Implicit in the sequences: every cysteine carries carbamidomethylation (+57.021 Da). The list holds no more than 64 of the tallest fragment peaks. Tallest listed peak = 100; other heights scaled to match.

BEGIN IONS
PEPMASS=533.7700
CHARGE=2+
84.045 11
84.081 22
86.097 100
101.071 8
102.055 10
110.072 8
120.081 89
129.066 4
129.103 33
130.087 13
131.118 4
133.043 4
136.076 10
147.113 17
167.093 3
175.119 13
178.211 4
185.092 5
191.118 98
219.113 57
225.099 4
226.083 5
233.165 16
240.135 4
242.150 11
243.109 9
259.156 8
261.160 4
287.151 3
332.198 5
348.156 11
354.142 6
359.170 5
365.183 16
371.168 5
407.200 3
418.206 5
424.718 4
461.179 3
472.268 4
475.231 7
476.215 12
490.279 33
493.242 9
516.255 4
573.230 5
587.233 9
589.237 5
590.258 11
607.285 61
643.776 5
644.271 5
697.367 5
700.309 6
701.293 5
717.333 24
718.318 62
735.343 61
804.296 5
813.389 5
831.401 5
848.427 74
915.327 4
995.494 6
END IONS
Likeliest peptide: unidentified
Measured neutral mass: 1065.525 Da

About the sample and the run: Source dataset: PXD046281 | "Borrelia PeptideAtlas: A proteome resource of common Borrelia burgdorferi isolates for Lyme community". Organism(s): Borreliella burgdorferi.